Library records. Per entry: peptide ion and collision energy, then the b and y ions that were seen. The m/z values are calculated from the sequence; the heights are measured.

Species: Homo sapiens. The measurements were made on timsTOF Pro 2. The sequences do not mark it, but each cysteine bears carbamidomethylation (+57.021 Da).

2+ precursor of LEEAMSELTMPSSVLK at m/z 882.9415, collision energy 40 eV
260.197 52 y2
443.214 36 b4
574.254 31 b5
630.382 9 y6
761.423 33 y7
862.470 100 y8
903.413 13 b8
975.554 53 y9
1191.629 69 y11

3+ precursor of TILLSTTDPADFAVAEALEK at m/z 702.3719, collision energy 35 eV
215.139 57 b2
276.155 32 y2
328.223 31 b3
460.277 34 y4
528.339 45 b5
589.319 41 y5
629.387 37 b6
660.356 100 y6
759.425 50 y7
830.462 30 y8
832.904 35 y16^2+
845.461 33 b8
977.530 36 y9
1092.557 21 y10
1128.578 27 b11
1163.594 32 y11
1260.647 15 y12
1275.647 16 b12
1346.684 24 b13

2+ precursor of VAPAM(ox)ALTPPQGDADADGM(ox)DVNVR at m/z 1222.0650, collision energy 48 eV
557.275 48 b6
670.359 46 b7
771.407 100 b8
806.383 37 y7
868.460 47 b9
1672.723 59 y16

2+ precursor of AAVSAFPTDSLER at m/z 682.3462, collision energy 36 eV
242.150 6 b3
304.162 3 y2
329.182 9 b4
400.219 10 b5
417.246 2 y3
504.278 11 y4
547.287 9 b6
619.305 5 y5
644.340 2 b7
720.352 8 y6
817.405 100 y7
860.415 1 b9
947.447 1 b10
964.473 20 y8
1035.510 10 y9
1122.543 15 y10
1189.573 2 b12
1221.611 2 y11
1292.648 2 y12

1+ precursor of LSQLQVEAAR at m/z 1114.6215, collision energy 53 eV
317.193 100 y3
545.304 97 y5
669.393 99 b6
673.363 80 y6
786.447 85 y7
798.436 80 b7
914.505 57 y8

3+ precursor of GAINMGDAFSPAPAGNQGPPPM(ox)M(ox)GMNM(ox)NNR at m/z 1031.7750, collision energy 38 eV
242.150 75 b3
356.193 79 b4
403.205 87 y3
487.233 92 b5
500.194 73 y8^2+
659.282 59 b7
664.283 58 y5
670.764 79 y11^2+
719.291 100 y12^2+
730.319 83 b8
747.801 81 y13^2+
795.324 74 y6
811.831 67 y14^2+
877.387 77 b9
932.881 92 y17^2+
964.419 85 b10
981.408 54 y18^2+
1065.453 40 y20^2+
1108.969 52 y21^2+
1304.046 68 y25^2+

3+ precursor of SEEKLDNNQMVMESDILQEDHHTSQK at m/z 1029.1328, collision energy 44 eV
463.251 100 y4
474.219 76 b4
587.304 65 b5
595.261 91 b10^2+
702.330 66 b6
852.396 69 y7
899.407 81 y15^2+
1109.497 80 y9

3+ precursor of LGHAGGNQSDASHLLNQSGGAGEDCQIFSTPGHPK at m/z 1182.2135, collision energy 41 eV
244.166 84 y2
308.172 84 b3
379.209 78 b4
535.299 62 y5
735.353 47 b8
786.879 42 b16^2+
850.888 79 y16^2+
922.935 42 b19^2+
937.412 100 b10
951.446 40 b20^2+
1008.449 27 b11
1137.510 7 b24^2+
1271.620 39 y11